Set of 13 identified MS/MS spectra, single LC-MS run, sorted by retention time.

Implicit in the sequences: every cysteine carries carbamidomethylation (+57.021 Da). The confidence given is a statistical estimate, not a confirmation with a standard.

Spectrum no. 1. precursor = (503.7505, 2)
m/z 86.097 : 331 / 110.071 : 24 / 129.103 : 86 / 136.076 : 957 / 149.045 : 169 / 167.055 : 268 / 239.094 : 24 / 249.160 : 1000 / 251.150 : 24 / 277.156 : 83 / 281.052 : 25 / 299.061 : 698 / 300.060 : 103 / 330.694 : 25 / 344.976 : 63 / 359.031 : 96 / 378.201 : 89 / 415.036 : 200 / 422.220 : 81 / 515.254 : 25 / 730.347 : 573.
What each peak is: {"249.160": "a2", "136.076": "imm. Y", "730.347": "y7", "86.097": "imm. L/I", "378.201": "b3", "129.103": "y1-H2O", "277.156": "b2", "422.220": "y8^2", "515.254": "y5", "110.071": "imm. H"}
Top candidate: YITNHSSGK (confidence 0.99)
Precursor error: -1.5 ppm | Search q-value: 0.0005

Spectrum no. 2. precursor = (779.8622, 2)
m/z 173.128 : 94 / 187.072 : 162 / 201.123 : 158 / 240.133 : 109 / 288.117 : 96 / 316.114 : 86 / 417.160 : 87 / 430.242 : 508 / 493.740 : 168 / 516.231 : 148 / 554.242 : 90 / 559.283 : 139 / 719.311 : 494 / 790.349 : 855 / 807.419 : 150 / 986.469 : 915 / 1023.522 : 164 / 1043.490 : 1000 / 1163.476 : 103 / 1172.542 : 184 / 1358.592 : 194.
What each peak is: {"1043.490": "y10", "986.469": "y9", "790.349": "y7", "430.242": "y4", "719.311": "y6", "1358.592": "y13", "1172.542": "y11", "493.740": "y9^2", "187.072": "internal GE", "201.123": "b2", "516.231": "b5", "559.283": "y5", "240.133": "b3-H2O", "288.117": "internal TGE", "173.128": "a2", "417.160": "internal TGEE", "316.114": "internal GEE"}
Top candidate: VTGEEGPVACEPASR (confidence 0.99)
Precursor error: +0.3 ppm | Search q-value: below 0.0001

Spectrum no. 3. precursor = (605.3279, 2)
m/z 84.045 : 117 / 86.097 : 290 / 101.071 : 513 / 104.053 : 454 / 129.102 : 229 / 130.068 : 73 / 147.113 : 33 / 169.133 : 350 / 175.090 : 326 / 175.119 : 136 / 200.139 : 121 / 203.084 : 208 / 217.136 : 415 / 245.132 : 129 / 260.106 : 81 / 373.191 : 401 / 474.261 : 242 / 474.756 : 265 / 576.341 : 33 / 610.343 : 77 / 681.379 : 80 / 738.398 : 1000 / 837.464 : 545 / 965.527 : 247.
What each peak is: {"738.398": "y7", "837.464": "y8", "101.071": "imm. Q", "104.053": "imm. M", "217.136": "a2", "373.191": "b3", "86.097": "imm. L/I", "474.756": "y9-NH3^2", "965.527": "y9", "175.119": "y1", "245.132": "b2", "84.045": "imm. Q-NH3", "260.106": "internal MQ", "681.379": "y6", "610.343": "y5"}
Top candidate: LMQVGAANLHR (confidence 0.99)
Precursor error: -2.9 ppm | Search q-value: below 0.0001

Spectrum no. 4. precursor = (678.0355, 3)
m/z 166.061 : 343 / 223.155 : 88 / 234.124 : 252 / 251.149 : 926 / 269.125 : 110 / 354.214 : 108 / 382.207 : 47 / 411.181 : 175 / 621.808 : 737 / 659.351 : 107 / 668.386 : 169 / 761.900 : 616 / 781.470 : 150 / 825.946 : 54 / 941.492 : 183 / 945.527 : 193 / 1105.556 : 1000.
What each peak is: {"761.900": "y14^2", "941.492": "y9", "411.181": "internal HCL", "668.386": "y7", "781.470": "y8", "269.125": "b3", "354.214": "a4", "825.946": "y15^2", "382.207": "b4"}
Top candidate: GPNLKPLYAHCLGGGPKPR (confidence 0.90)
Precursor error: +0.5 ppm | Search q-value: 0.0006

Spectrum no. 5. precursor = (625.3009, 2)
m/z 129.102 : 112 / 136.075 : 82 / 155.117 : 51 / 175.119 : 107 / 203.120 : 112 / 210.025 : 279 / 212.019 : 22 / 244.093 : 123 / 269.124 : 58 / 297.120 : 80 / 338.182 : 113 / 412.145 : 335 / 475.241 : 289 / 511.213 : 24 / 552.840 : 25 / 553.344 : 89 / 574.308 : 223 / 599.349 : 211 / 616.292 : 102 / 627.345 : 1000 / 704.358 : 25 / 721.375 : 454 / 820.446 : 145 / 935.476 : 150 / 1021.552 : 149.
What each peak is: {"721.375": "y5", "412.145": "b5-H2O", "475.241": "y3", "574.308": "y4", "935.476": "y7", "820.446": "y6", "244.093": "b3", "338.182": "y2", "175.119": "y1", "616.292": "parent-H2O^2", "136.075": "imm. Y", "297.120": "b4-H2O", "704.358": "y5-NH3", "511.213": "b6-H2O"}
Top candidate: EGGADVFVHYR (confidence 0.99)
Precursor error: -1.2 ppm | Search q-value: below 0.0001

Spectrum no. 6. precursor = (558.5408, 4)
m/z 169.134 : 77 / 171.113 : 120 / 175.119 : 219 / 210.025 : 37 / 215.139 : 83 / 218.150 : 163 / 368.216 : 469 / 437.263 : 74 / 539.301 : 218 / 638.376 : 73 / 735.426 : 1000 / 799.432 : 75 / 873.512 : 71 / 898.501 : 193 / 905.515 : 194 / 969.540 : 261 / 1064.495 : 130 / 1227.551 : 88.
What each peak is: {"735.426": "y6", "368.216": "y6^2", "175.119": "y1", "539.301": "y4", "905.515": "y8", "1064.495": "b10", "171.113": "b2", "1227.551": "b11", "638.376": "y5"}
Top candidate: VADTVKYDGDYVAVPVNIHR (confidence 0.90)
Precursor error: -1.9 ppm | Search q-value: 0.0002

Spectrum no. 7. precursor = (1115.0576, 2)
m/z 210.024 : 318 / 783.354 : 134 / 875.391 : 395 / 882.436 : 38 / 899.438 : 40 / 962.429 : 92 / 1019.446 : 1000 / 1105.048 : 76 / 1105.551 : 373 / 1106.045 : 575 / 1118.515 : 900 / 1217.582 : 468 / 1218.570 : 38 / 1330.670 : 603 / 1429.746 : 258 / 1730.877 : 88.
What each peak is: {"1019.446": "y10", "1118.515": "y11", "1330.670": "y13", "1106.045": "parent-H2O^2", "1217.582": "y12", "875.391": "y8", "1429.746": "y14", "783.354": "b8-NH3", "962.429": "y9", "1730.877": "y17", "899.438": "b9", "882.436": "b9-NH3"}
Top candidate: QLAGESDVVLVVGSPNSSNSNR (confidence 0.90)
Precursor error: -1.2 ppm | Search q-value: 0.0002

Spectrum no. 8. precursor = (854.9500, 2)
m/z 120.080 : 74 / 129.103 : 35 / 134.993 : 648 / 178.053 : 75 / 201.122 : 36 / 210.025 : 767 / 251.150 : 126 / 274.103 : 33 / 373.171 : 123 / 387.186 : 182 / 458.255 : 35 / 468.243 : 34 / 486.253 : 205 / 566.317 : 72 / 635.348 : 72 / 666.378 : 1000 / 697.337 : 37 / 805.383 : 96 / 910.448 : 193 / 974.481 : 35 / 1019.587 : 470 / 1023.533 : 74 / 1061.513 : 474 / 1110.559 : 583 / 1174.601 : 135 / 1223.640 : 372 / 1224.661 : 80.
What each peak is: {"1110.559": "y11", "1223.640": "y12", "486.253": "b5", "910.448": "y9", "387.186": "b4", "373.171": "internal SADV", "1023.533": "y10", "697.337": "y7", "201.122": "b2", "129.103": "y1-H2O", "468.243": "b5-H2O", "274.103": "internal SAD"}
Top candidate: LSADVISLNVSTSSTSK (confidence 0.90)
Precursor error: -2.1 ppm | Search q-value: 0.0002

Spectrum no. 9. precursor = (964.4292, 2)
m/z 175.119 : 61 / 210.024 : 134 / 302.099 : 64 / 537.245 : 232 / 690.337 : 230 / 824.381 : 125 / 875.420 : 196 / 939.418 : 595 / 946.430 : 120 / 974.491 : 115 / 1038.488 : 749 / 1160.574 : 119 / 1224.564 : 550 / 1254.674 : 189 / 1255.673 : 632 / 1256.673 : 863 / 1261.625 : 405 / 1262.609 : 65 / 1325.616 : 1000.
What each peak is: {"1325.616": "y12", "1038.488": "y10", "939.418": "y9", "1224.564": "y11", "1261.625": "y12-CH4SO", "537.245": "y5", "875.420": "y9-CH4SO", "1160.574": "y11-CH4SO", "974.491": "y10-CH4SO", "302.099": "internal DEG", "175.119": "y1"}
Top candidate: AMDEGVTWVDSTVTGM(+15.99)GR (confidence 0.90)
Precursor error: -0.7 ppm | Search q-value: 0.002

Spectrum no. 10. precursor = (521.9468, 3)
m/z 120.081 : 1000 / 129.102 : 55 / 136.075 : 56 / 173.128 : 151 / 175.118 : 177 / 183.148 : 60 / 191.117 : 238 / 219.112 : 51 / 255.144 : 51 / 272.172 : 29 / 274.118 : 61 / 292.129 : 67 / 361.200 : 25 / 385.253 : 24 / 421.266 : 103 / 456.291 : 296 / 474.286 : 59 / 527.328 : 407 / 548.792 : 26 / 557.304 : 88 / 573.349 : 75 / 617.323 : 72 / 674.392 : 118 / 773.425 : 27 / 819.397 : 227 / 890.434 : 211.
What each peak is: {"120.081": "imm. F", "527.328": "y5", "456.291": "y4", "191.117": "internal AF-CO", "819.397": "b7", "890.434": "b8", "175.118": "y1", "674.392": "y6", "557.304": "b5", "219.112": "internal AF", "255.144": "y2-NH3", "272.172": "y2", "385.253": "y3"}
Top candidate: LRSEAFDAFAALPR (confidence 0.99)
Precursor error: -1.2 ppm | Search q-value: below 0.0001

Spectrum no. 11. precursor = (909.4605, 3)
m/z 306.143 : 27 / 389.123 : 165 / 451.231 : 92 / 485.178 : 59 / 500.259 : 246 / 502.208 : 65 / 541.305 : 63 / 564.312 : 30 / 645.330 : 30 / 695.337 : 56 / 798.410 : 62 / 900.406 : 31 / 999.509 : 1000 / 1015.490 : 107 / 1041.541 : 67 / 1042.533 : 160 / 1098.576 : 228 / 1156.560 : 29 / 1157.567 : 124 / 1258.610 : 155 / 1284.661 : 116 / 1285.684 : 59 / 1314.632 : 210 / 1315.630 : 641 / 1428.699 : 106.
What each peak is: {"999.509": "y9", "500.259": "y9^2", "1098.576": "y10", "1284.661": "y12", "1015.490": "b9", "1041.541": "y20^2", "541.305": "y5", "695.337": "internal PMMVHV", "645.330": "b6", "306.143": "b3"}
Top candidate: FASPLEQQNPATSASVVPMMVHVTGK (confidence 0.90)
Precursor error: +1.1 ppm | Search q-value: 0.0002

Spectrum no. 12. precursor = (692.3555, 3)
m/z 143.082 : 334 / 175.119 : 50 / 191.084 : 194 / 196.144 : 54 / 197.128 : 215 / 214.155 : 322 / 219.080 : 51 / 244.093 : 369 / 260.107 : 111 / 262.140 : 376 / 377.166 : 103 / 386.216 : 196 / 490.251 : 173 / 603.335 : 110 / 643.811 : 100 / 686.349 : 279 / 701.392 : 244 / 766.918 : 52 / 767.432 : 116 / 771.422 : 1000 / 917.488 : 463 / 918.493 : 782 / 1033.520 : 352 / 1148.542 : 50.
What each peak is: {"771.422": "y7", "262.140": "y2", "1033.520": "y9", "214.155": "a2", "686.349": "parent-H2O^3", "386.216": "y7^2", "490.251": "y4", "260.107": "internal MQ", "603.335": "y5", "377.166": "y3", "643.811": "b11-H2O^2", "1148.542": "y10"}
Top candidate: QLMQQLGKDFDPALLDDK (confidence 0.90)
Precursor error: +2.0 ppm | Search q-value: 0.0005

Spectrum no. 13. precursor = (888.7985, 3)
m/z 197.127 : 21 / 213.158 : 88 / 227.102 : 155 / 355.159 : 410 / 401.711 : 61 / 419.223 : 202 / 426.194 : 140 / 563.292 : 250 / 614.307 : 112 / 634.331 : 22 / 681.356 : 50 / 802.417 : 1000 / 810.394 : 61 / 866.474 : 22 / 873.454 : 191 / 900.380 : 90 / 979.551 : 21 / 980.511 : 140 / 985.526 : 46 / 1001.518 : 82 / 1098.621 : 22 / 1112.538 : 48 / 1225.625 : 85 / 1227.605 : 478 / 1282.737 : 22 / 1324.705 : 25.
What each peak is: {"802.417": "y8", "1227.605": "y12", "355.159": "internal PQE", "563.292": "y5", "873.454": "y9", "227.102": "internal PE", "426.194": "internal PEQA", "614.307": "y12^2", "213.158": "b2", "1225.625": "b10", "1001.518": "y10", "401.711": "y8^2", "1112.538": "y11-H2O", "634.331": "y6", "866.474": "b7", "979.551": "b8"}
Top candidate: VLLPQEWLMDVLPEQAPAAPGSFR (confidence 0.90)
Precursor error: -1.7 ppm | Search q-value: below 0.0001

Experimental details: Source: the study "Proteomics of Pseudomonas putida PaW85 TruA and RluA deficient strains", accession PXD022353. Sample from Pseudomonas putida KT2440. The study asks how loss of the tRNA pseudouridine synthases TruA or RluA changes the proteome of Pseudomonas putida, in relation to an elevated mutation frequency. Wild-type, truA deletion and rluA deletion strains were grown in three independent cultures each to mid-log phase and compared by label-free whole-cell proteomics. Sample details: strain: PaW85 (KT2440 isogenic); material: whole cells; genotype: wild type; medium: M9 glucose + casamino acids; time: mid-log phase. Protease for the digest: trypsin. The peptides were measured on LTQ Orbitrap XL.